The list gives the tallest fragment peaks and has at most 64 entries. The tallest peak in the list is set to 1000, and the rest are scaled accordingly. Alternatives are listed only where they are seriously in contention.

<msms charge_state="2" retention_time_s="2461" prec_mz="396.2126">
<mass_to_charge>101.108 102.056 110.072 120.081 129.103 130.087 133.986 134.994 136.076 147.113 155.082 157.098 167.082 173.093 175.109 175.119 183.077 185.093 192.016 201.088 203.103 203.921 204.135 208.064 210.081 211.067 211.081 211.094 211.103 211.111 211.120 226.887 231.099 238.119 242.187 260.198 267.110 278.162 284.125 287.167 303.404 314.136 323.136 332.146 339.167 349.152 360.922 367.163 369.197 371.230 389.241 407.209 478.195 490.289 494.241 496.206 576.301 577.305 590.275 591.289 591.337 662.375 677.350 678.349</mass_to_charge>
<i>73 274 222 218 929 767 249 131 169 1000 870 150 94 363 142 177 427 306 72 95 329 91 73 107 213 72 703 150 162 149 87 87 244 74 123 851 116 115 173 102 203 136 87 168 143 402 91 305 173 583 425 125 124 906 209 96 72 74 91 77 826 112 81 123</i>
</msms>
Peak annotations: Imm-K = 101.108, a1 = 102.056, y1-H2O = 129.103, y1-NH3 = 130.087, y1 = 147.113, a2 = 173.093, int. TT-CO = 175.109, b2-H2O = 183.077, int. TT-H2O = 185.093, b2 = 201.088, int. TT = 203.103, int. TE = 231.099, y2-H2O = 242.187, y2 = 260.198, b3-H2O = 284.125, y5-H2O²⁺ = 287.167, int. TTE-H2O = 314.136, int. TTE = 332.146, y3-H2O = 371.230, y3 = 389.241, y4 = 490.289, y5 = 591.337, y6 = 662.375
Hits:
- EATTELK - 99%
PTMs: none
Error: +4.3 ppm
Intensity explained: 57%
Cleavages seen: 6 of 6
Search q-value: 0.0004
Precursor neutral mass: 790.411 Da
Order taken from the database: none

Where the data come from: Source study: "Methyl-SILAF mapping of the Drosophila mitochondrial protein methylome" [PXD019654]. Sampled organism(s): Drosophila melanogaster. The enzyme used for digestion was trypsin. MS/MS fragmentation: HCD.